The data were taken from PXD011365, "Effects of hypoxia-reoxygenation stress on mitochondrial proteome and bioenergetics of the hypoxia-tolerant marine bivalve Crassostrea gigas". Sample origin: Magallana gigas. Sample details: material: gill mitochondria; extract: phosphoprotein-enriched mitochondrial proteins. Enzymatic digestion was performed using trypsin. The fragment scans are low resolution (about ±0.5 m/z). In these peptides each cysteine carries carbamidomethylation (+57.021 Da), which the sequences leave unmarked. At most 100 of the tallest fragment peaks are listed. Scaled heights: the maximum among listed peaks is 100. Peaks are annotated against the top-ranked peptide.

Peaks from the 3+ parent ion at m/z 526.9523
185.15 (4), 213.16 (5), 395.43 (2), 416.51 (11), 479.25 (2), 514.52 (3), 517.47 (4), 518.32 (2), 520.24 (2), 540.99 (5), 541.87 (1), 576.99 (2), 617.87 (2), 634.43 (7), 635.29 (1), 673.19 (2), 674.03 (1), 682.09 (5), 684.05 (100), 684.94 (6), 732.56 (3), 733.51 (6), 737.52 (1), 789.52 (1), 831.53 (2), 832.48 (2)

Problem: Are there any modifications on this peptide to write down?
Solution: No reportable modification.

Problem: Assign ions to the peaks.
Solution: y11^2 684.05 | y12^2 +V 733.51 | b2 +LV 213.16 | b7^2 416.51 | a2 185.15

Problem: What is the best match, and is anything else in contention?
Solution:
1. LVVDEEFLPFKDK (99%)

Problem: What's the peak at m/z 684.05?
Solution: The ion observed at m/z 684.05 is y11^2. It represents the last 11 residues (VDEEFLPFKDK), charge 2+.